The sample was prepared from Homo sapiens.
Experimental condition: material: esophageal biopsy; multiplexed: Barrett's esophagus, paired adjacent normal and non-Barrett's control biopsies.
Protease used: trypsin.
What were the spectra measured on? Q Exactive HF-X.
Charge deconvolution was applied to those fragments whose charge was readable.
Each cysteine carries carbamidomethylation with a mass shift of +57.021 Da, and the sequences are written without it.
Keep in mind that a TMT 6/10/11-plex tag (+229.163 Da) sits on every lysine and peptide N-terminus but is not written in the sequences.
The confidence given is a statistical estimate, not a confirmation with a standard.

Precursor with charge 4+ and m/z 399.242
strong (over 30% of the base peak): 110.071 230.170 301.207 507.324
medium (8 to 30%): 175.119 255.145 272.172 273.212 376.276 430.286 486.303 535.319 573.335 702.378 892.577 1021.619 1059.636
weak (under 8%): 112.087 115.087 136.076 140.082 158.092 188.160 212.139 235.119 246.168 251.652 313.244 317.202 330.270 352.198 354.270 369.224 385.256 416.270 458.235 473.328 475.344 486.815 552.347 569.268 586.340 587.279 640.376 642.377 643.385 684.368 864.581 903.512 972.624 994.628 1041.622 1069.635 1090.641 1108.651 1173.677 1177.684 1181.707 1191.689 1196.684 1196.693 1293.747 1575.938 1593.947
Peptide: APHKESTLPR
Est. probability: 99%
Other contenders: none found
Mods: only the fixed ones
Formula: C65[13C]8H122N18[15N]2O19
Theoretical neutral mass: 1592.9404 Da
Backbone bonds with an ion: 9 of 9
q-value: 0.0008
Organism: Homo sapiens
Neutral mass: 1592.939 Da
Ion assignments: immonium H (110.071) | immonium R-17 (112.087) | y1-17 (158.092) | y1 (175.119) | intact tag (230.170) | internal PH (235.119) | y2-17 (255.145) | y2 (272.172) | a1 (273.212) | b1 (301.207) | y3 (385.256) | y4 (486.303) | a3 (507.324) | b3 (535.319) | y5 (573.335) | y6-18 (684.368) | y6 (702.378) | a4 (864.581) | b4 (892.577) | b5 (1021.619) | y7-18 (1041.622) | y7 (1059.636) | b6-18 (1090.641) | b6 (1108.651) | b7-18 (1191.689) | y8 (1196.693) | y9 (1293.747) | prec (1593.947)